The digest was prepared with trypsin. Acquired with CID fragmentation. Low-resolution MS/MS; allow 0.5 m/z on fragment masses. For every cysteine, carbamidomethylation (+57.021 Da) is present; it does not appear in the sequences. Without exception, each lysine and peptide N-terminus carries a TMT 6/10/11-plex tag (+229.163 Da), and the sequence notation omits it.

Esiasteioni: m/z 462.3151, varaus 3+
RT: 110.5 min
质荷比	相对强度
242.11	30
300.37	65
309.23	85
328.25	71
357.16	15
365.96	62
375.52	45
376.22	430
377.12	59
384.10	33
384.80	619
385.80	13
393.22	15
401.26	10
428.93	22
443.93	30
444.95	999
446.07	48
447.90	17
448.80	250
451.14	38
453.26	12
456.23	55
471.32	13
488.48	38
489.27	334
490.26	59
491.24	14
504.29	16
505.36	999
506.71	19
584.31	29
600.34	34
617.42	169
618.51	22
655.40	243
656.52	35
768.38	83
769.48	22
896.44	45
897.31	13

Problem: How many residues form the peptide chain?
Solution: The peptide is 9 residues long.

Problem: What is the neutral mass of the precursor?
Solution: Take the m/z, subtract 1.00728, multiply what remains by 3, and you get 1383.923 Da.

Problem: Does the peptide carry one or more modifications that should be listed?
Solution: The answer is no.

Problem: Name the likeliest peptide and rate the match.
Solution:
1. AGILAIQLK	99%

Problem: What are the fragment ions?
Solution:
376.22,y1
489.27,y2
617.42,y3
309.23,y3++
365.96,y4++
584.31,b4
655.40,b5
328.25,b5++
768.38,b6
384.80,b6++
896.44,b7
448.80,b7++
505.36,b8++
600.34,y3-NH3
377.12,y1 isotope
490.26,y2 isotope
618.51,y3 isotope
656.52,b5 isotope
769.48,b6 isotope
897.31,b7 isotope